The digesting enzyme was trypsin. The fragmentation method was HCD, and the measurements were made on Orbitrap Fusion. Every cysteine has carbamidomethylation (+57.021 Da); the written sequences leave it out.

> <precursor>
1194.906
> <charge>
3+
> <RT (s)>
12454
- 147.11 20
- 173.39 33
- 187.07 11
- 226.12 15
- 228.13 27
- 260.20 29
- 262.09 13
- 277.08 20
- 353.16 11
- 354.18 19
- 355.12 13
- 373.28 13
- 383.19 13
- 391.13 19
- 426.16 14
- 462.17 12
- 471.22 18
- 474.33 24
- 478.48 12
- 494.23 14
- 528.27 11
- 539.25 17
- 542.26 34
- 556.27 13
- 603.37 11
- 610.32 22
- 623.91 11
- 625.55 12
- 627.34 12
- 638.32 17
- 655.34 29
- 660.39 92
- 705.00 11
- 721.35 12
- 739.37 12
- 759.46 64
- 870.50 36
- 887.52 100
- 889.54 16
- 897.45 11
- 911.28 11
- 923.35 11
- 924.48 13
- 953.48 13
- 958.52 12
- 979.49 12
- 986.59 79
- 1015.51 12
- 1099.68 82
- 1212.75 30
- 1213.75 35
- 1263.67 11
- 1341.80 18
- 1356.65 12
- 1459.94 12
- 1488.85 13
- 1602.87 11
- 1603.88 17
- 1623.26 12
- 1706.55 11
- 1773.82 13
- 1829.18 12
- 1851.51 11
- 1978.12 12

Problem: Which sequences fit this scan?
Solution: VQENALTGTTTEM[+15.9949]DDASEANM[+15.9949]ELLVQVGETLLK (prob. 99%)

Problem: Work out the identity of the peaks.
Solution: 147.11 is y1, 260.20 is y2, 373.28 is y3, 474.33 is y4, 603.37 is y5, 660.39 is y6, 759.46 is y7, 887.52 is y8, 986.59 is y9, 1099.68 is y10, 1212.75 is y11, 1341.80 is y12, 1602.87 is y14, 228.13 is b2, 471.22 is b4, 542.26 is b5, 655.34 is b6, 1015.51 is b10, 870.50 is y8-NH3, 638.32 is b6-NH3, 739.37 is b7-NH3, 627.34 is a6, 187.07 is DA internal, 262.09 is NM[+15.9949] internal, 277.08 is EM[+15.9949] internal, 391.13 is NM[+15.9949]E internal, 462.17 is EANM[+15.9949] internal, 1213.75 is y11+i, 1603.88 is y14+i

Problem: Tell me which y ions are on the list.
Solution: y1, y2, y3, y4, y5, y6, y7, y8, y9, y10, y11, y12 and y14.

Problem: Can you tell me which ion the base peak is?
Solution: The peak at m/z 887.52 is y8: the last 8 residues (QVGETLLK), charge 1+.